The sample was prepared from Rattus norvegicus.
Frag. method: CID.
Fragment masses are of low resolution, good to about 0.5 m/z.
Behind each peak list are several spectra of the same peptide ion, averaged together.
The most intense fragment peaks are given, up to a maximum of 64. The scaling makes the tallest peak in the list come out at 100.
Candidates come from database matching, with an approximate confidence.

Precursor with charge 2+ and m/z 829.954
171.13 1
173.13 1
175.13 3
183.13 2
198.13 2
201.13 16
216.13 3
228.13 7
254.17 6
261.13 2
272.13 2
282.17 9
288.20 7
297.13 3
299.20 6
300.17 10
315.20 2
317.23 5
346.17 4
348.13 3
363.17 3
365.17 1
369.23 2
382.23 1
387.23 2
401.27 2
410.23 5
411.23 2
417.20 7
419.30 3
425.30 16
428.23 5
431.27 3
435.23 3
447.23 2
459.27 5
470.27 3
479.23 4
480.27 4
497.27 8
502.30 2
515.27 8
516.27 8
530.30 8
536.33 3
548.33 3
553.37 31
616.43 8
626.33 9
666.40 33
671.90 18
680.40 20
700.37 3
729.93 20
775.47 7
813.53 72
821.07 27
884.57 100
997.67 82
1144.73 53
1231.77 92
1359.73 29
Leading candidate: EAVQSFLAFIQHLR 99%
Modified residues: none | Bonds covered: 12 of 13 | Source protein: Microsomal triglyceride transfer protein large subunit (Mttp, D4A1W8) | Stretches of unproven order: E1-A2
Interpreted peaks:
171.13 1 ?
173.13 1 a2
175.13 3 y1
183.13 2 b2-H2O
198.13 2 ?
201.13 16 b2
216.13 3 ?
228.13 7 ?
254.17 6 ?
261.13 2 ?
272.13 2 a3
282.17 9 b3-H2O
288.20 7 y2
297.13 3 ?
299.20 6 ?
300.17 10 b3
315.20 2 ?
317.23 5 ?
346.17 4 ?
348.13 3 ?
363.17 3 ?
365.17 1 ?
369.23 2 ?
382.23 1 ?
387.23 2 ?
401.27 2 ?
410.23 5 b4-H2O
411.23 2 ?
417.20 7 ?
419.30 3 ?
425.30 16 y3
428.23 5 b4
431.27 3 ?
435.23 3 ?
447.23 2 ?
459.27 5 ?
470.27 3 ?
479.23 4 ?
480.27 4 ?
497.27 8 b5-H2O
502.30 2 ?
515.27 8 b5
516.27 8 ?
530.30 8 ?
536.33 3 y4-NH3
548.33 3 ?
553.37 31 y4
616.43 8 y10++
626.33 9 ?
666.40 33 y5
671.90 18 ?
680.40 20 y11++
700.37 3 ?
729.93 20 y12++
775.47 7 b7
813.53 72 y6
821.07 27 p-H2O++
884.57 100 y7
997.67 82 y8
1144.73 53 y9
1231.77 92 y10
1359.73 29 y11